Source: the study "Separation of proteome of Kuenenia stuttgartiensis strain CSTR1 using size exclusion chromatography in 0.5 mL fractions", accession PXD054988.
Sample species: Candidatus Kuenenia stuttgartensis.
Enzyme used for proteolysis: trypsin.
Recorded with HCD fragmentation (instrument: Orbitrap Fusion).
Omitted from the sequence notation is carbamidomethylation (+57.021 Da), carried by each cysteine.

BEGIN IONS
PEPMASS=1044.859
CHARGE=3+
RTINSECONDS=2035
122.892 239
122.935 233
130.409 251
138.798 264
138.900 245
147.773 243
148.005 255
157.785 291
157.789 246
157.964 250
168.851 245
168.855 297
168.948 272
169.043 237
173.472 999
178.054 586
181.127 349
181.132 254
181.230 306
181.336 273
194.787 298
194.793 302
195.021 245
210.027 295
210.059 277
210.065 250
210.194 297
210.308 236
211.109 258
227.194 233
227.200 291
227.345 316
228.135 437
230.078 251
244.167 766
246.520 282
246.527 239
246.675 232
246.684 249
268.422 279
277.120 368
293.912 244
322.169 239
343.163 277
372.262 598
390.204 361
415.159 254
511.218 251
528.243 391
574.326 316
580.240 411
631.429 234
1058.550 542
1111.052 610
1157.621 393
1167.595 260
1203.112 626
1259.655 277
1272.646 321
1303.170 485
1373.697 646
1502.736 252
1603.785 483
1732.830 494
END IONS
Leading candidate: LNDNASLAIFELVETETDVNNSEEIKPK [0.99]
Theoretical neutral mass: 3131.5510 Da
Intensity explained: 41%
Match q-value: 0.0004
Protein: 50S ribosomal protein L17 (rplQ, Q1Q167)
Residues: 155-182
Measured neutral mass: 3131.555 Da
Annotated peaks: 244.167 = y2+ | 372.262 = y3+ | 1058.550 = y9+ | 1157.621 = y10+ | 1272.646 = y11+ | 1373.697 = y12+ | 1502.736 = y13+ | 1603.785 = y14+ | 1732.830 = y15+ | 1111.052 = y19++ | 1167.595 = y20++ | 1203.112 = y21++ | 1259.655 = y22++ | 1303.170 = y23++ | 228.135 = b2+ | 343.163 = b3+ | 528.243 = b5+ | 211.109 = b2-NH3+ | 511.218 = b5-NH3+ | 390.204 = internal-IFE | 415.159 = internal-NDNA